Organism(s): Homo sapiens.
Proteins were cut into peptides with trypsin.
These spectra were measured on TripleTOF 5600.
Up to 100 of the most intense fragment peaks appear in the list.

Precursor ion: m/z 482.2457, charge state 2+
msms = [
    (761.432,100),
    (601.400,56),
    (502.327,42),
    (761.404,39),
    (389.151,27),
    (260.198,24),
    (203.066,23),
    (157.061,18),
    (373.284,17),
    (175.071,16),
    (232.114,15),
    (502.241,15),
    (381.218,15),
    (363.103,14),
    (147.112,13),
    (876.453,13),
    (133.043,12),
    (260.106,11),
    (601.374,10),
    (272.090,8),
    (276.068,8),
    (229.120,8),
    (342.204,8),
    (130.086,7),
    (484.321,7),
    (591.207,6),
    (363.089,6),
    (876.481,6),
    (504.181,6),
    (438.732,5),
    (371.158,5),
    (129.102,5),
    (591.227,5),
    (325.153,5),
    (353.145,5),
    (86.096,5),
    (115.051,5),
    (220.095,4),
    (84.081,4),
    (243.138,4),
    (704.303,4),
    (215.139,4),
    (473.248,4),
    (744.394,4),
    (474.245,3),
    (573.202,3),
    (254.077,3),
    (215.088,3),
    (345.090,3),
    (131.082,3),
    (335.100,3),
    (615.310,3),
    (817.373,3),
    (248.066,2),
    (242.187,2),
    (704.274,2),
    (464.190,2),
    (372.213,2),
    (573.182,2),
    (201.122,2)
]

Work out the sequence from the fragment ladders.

The precursor appears at m/z 482.2457 with charge 2+; its neutral mass is 962.477 Da.

y ions: C-terminus first, starting mass water plus a proton (19.018):
y1 147.112: +128.094 = K
y2 260.198: +113.086 = L/I
y3 373.284: +113.086 = L/I
y4 502.327: +129.043 = E
y5 601.400: +99.073 = V
y6 761.432: +160.032 = C(+57.02)
y7 876.453: +115.021 = D
MH+ - last y ion: 87.03 = S

Series: b; read from: N-terminus; start: a proton (1.007):
b2 203.066: +202.059 = a mass that would fit A + M, or D + S
b3 363.103: +160.037 = C(+57.02)
b5 591.207: +228.104 = a mass that would fit D + L/I, or E + V, or M + P, or N + N
b6 704.303: +113.096 = L/I
b7 817.373: +113.070 = L/I
The last b ion falls 128.10 short of MH+ minus water, which corresponds to K

So the match is SDC[Carbamidomethyl]VEILK, and its mass works out to 962.474 Da. The steps do not tell L from I, so the letters chosen there are not shown by the ladders.

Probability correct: 99%
Fragment assignments: 84.081: immonium K-NH3 | 86.096: immonium L/I | 129.102: y1-H2O | 130.086: y1-NH3 | 133.043: immonium C(cam) | 147.112: y1 | 175.071: a2 | 203.066: b2 | 229.120: internal VE | 232.114: internal C[Carbamidomethyl]V-CO | 242.187: y2-H2O | 260.106: internal C[Carbamidomethyl]V | 260.198: y2 | 276.068: internal DC[Carbamidomethyl] | 335.100: a3 | 342.204: internal VEI | 345.090: b3-H2O | 363.103: b3 | 372.213: y6-H2O++ | 373.284: y3 | 381.218: y6++ | 389.151: internal C[Carbamidomethyl]VE | 438.732: y7++ | 473.248: p-H2O++ | 484.321: y4-H2O | 502.241: internal C[Carbamidomethyl]VEI | 502.327: y4 | 504.181: internal DC[Carbamidomethyl]VE | 573.202: b5-H2O | 591.207: b5 | 601.400: y5 | 704.303: b6 | 744.394: y6-NH3 | 761.432: y6 | 817.373: b7 | 876.453: y7